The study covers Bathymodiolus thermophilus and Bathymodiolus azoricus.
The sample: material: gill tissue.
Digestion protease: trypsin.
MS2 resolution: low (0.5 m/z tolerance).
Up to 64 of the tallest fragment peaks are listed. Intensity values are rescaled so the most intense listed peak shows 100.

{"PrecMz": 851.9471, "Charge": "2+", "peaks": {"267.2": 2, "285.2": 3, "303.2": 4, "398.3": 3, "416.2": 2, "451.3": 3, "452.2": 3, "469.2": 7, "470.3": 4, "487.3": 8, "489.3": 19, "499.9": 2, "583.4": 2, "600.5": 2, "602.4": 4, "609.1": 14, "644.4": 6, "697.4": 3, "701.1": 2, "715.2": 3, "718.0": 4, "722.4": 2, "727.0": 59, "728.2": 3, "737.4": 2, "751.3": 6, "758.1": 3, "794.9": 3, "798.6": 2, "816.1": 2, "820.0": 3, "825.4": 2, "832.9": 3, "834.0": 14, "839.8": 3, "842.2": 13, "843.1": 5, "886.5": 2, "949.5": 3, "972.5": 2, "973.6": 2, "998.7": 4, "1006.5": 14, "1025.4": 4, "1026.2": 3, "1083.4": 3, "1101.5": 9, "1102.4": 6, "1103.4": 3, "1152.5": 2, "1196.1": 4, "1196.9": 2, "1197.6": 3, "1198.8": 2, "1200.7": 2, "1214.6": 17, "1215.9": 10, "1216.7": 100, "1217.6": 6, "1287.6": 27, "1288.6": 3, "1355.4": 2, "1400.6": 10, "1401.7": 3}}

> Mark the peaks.
1216.7 (y12), 1287.6 (y13), 489.3 (y5), 1214.6 (b12), 1006.5 (y10), 609.1 (y12^2+), 1400.6 (b14 or y14), 1101.5 (b11), 487.3 (b5), 469.2 (b5-H2O), 1217.6 (y12 isotope), 644.4 (y13^2+), 1102.4 (b11 isotope), 602.4 (y6), 949.5 (y9), 1083.4 (b11-H2O), 1197.6 (b12-NH3), 1288.6 (y13 isotope), 794.9 (y16^2+), 398.3 (b4-H2O), 737.4 (b8-NH3), 416.2 (b4)

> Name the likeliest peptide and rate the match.
1. NSTLAPLGSM(+15.99)LIGEGAR | 99%

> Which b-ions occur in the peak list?
b4, b5, b11 and b12.